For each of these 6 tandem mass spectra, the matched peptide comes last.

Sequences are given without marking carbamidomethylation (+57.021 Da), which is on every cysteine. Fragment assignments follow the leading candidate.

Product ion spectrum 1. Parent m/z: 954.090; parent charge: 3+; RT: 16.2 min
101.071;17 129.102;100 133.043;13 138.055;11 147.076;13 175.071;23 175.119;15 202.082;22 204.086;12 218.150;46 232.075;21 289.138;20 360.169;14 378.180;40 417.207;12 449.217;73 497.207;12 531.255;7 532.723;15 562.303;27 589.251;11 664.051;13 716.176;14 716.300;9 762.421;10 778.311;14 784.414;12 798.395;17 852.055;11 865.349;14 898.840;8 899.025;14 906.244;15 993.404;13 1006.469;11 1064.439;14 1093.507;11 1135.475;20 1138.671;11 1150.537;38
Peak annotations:
218.150 y_2
378.180 y_3
449.217 y_4
562.303 y_5
762.421 y_7
1006.469 y_9
1093.507 y_10
1150.537 y_11
175.071 b_2
417.207 b_5
531.255 b_7
778.311 b_9
865.349 b_10
993.404 b_11
497.207 b_11^2+
1064.439 b_12
532.723 b_12^2+
1135.475 b_13
360.169 y_3-H2O
147.076 a_2
202.082 SN internal
232.075 AC internal
101.071 immonium Q
133.043 immonium C(cam)
Potential peptides:
- SSGGKGGSCSQAASSNSAQGSDESLIACKA via the M+1 peak (very likely, 90%)
Elemental formula: C109H183N37O49S2
Bond coverage: 16 of 29

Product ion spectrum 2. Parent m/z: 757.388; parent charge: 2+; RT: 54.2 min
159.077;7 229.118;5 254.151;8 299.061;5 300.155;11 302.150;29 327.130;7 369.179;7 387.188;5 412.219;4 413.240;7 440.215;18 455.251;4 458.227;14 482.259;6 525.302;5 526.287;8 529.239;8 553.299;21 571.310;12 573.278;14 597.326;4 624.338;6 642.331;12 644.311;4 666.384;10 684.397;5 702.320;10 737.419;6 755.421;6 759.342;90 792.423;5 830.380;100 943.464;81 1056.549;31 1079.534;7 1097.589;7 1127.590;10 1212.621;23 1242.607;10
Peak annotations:
302.150 y_2
573.278 y_4
702.320 y_5
759.342 y_6
830.380 y_7
943.464 y_8
1056.549 y_9
1127.590 y_10
1242.607 y_11
159.077 b_2
387.188 b_4
458.227 b_5
571.310 b_6
684.397 b_7
1097.589 b_11
1212.621 b_12
254.151 b_3-H2O
369.179 b_4-H2O
440.215 b_5-H2O
553.299 b_6-H2O
666.384 b_7-H2O
737.419 b_8-H2O
229.118 LD internal
300.155 LDA internal
413.240 LDAL internal
Potential peptides:
- GTLDALLAGERDPW (near certain, 99%)
Elemental formula: C67H104N18O22
Bond coverage: 11 of 13

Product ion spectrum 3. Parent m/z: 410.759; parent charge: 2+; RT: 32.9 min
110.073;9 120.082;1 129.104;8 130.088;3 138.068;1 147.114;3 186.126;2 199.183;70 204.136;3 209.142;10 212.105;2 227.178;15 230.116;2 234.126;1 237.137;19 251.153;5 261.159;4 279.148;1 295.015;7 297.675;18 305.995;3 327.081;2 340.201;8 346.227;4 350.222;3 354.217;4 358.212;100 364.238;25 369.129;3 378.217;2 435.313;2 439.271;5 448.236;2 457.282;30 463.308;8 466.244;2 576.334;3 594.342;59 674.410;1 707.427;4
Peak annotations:
147.114 y_1
204.136 y_2
261.159 y_3
358.212 y_4
457.282 y_5
594.342 y_6
297.675 y_6^2+
707.427 y_7
354.217 y_7^2+
227.178 b_2
364.238 b_3
463.308 b_4
674.410 b_7
129.104 y_1-H2O
130.088 y_1-NH3
186.126 y_2-H2O
340.201 y_4-H2O
346.227 b_3-H2O
199.183 a_2
435.313 a_4
209.142 HV-CO internal
212.105 PGG internal
237.137 HV internal
251.153 IH internal
350.222 IHV internal
110.073 immonium H
Potential peptides:
- IIHVPGGK (near certain, 99%)
Elemental formula: C38H65N11O9
Bond coverage: 7 of 7
Taxon: Homo sapiens

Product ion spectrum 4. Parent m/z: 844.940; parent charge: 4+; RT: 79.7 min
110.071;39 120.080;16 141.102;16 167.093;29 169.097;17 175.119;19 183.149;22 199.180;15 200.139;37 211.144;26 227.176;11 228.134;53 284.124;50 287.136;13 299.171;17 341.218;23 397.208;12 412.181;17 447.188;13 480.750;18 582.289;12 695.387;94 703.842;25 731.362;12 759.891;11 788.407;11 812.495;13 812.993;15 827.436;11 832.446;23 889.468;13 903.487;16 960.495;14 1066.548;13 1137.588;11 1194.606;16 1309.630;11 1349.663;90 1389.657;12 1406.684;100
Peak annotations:
889.468 y_7
1194.606 y_10
1309.630 y_11
1406.684 y_12
703.842 y_12^2+
211.144 b_2
397.208 b_4
582.289 b_6
960.495 b_10
480.750 b_10^2+
1389.657 y_12-NH3
183.149 a_2
284.124 PAD internal
287.136 TGQ internal
299.171 QGI internal
341.218 ILN internal
412.181 PADQ internal
447.188 PDAY internal
110.071 immonium H
120.080 immonium F
Potential peptides:
- IPADQGIAGHVATTGQILNIPDAYAHPLFYRG (very likely, 90%)
Elemental formula: C154H234N42O44
Bond coverage: 8 of 31
Taxon: Homo sapiens

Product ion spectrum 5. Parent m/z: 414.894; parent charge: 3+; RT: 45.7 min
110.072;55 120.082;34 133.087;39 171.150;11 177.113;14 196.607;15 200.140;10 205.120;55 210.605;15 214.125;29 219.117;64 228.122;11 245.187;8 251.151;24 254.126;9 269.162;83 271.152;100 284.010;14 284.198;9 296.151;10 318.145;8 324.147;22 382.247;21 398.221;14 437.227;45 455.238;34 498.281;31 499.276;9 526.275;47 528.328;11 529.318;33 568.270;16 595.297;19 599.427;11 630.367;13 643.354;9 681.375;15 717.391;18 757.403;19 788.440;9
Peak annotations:
269.162 y_2
382.247 y_3
529.318 y_4
630.367 y_5
717.391 y_6
788.440 y_7
271.152 b_2
455.238 b_4
228.122 b_4^2+
526.275 b_5
251.151 y_2-H2O
254.126 b_2-NH3
437.227 b_4-H2O
219.117 b_4-H2O^2+
595.297 b_6-H2O
498.281 a_5
398.221 FLH internal
110.072 immonium H
120.082 immonium F
Potential peptides:
- RNPSASTFLHL (near certain, 99%)
Elemental formula: C55H87N17O16
Bond coverage: 7 of 10
Taxon: Homo sapiens

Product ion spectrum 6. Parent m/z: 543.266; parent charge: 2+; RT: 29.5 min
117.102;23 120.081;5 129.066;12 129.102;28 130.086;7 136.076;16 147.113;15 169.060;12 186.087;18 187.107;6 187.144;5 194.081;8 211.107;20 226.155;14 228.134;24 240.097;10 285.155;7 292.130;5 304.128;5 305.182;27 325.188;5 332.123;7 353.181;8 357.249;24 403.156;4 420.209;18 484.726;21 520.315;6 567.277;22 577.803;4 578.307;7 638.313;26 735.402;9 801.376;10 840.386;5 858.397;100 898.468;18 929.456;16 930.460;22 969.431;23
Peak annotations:
147.113 y_1
305.182 y_3
420.209 y_4
567.277 y_5
638.313 y_6
801.376 y_7
858.397 y_8
228.134 b_2
285.155 b_3
129.102 y_1-H2O
130.086 y_1-NH3
840.386 y_8-H2O
969.431 y_9-NH3
484.726 y_9-H2O^2+
211.107 b_2-NH3
186.087 QG internal
292.130 GYA internal
120.081 immonium F
136.076 immonium Y
Potential peptides:
- VQGYAFN[+0.9840]GTK (near certain, 99%)
Elemental formula: C49H72N12O16
Bond coverage: 7 of 9
Taxon: Homo sapiens

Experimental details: Taxonomy: Homo sapiens. The experiment used HCD for fragmentation.